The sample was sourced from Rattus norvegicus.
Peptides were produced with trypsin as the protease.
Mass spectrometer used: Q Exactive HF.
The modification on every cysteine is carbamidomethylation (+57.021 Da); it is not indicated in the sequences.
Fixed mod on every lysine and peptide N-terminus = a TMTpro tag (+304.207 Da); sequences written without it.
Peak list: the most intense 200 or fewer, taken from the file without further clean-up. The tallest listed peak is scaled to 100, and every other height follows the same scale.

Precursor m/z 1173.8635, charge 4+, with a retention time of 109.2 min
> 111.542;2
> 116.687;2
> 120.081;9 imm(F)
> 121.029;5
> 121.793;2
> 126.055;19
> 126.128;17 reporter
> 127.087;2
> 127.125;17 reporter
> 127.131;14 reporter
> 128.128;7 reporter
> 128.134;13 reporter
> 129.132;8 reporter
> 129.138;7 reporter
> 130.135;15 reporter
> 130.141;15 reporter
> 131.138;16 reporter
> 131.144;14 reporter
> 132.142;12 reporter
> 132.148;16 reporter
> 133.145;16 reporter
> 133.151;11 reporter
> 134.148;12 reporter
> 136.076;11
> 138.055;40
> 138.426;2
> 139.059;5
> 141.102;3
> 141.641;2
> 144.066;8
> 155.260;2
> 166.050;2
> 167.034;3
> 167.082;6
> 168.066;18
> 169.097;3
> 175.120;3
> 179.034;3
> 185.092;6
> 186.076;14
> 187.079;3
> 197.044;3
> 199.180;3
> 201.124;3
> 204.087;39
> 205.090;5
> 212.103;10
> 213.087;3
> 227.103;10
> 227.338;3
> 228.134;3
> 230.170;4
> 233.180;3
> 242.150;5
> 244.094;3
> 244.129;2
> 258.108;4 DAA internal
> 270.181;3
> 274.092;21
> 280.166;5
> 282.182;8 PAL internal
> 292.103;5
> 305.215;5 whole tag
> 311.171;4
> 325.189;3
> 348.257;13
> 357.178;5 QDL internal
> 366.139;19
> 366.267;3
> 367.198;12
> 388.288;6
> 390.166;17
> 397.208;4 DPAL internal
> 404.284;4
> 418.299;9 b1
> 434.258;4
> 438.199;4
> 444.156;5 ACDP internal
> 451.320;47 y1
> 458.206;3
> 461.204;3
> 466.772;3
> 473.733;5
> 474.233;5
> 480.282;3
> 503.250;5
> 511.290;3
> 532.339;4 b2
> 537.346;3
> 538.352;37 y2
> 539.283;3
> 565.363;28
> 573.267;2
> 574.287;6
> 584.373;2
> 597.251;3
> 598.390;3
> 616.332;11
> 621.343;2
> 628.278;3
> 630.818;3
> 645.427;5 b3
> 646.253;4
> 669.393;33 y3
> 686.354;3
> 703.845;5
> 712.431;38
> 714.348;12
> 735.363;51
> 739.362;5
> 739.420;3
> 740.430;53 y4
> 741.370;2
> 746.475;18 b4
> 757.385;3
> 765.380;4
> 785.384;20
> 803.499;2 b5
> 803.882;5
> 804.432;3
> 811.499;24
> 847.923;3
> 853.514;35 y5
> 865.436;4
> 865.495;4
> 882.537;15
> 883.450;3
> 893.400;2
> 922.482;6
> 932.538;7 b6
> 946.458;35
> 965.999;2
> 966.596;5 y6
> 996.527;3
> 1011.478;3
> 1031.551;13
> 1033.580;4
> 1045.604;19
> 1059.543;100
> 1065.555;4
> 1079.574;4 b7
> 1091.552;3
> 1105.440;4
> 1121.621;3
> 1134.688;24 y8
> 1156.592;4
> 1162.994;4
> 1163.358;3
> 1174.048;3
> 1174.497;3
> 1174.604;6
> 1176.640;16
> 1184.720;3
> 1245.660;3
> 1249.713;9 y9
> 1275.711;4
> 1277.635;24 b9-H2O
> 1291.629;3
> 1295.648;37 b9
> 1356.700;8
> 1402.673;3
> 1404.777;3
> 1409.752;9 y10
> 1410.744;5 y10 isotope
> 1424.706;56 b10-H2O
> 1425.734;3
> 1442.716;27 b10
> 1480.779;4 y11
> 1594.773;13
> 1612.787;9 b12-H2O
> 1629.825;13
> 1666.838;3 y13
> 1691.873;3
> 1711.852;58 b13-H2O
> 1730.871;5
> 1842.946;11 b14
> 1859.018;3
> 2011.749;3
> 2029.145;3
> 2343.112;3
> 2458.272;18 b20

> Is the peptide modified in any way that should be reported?
Yes. Mods: oxidation on M7.

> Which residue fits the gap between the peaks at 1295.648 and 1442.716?
The gap amounts to 147.068; the matching residue is phenylalanine (F) at residue mass 147.068.

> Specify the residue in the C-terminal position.
That is lysine (K).

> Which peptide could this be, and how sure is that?
INLTGEM[Oxidation]DTFSTVISSSIQLLVQDLDAACDPALIAMSK [0.99]

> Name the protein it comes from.
Vacuolar protein sorting-associated protein 53 homolog (Vps53, A6HGU5), residues 585 to 622 (not unique: other genes encoding it, 1).

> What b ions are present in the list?
b1, b2, b3, b4, b5, b6, b7, b9, b10, b14 and b20.

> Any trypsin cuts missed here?
Count: 0.

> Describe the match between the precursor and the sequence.
By calculation the m/z is 1173.8634, which means an error of +0.1 ppm.